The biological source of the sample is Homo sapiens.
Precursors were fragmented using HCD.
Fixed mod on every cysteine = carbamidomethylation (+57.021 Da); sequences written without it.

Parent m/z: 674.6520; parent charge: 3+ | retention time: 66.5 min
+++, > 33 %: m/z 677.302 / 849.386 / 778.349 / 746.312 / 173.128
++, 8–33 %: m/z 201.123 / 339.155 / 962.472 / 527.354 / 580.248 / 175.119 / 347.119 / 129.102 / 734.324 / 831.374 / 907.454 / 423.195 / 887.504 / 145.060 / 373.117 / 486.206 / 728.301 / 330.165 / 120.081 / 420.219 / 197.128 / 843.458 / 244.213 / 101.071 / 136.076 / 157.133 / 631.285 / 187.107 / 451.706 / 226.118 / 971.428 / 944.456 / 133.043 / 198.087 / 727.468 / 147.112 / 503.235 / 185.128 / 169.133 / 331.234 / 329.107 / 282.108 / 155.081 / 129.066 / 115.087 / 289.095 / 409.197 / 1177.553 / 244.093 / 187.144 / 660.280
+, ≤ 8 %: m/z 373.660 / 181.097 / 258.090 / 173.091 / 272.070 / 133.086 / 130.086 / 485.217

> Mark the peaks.
y1 +R (175.12); y4 +SSA (420.22); y5 +C (580.25); y6 +P (677.30); y6^2+ (339.16); y7 +T (778.35); y8 +A (849.39); y9 +L (962.47); y12 +GSA (1177.55); b2 +QC (289.10); b5 +TLQ (631.29); b6 +D (746.31); y6-17 (660.28); y8-18 (831.37); y9-18 (944.46); b2-17 (272.07); b3-17 (373.12); b4-18 (485.22); b4-17 (486.21); b6-18 (728.30); b9-18 (971.43); a1 (101.07); GS internal (145.06); AT-18 internal (155.08); AL-28 internal (157.13); AT internal (173.09); AL internal (185.13); QD internal (244.09); PC internal (258.09); Imm-C(cam) (133.04)

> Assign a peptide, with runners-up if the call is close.
QCTLQDVGSALATPCSSAR
Confidence: 99%

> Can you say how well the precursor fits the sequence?
Theoretical m/z = 674.6508, thus error = +1.8 ppm.

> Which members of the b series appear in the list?
b2, b5 and b6.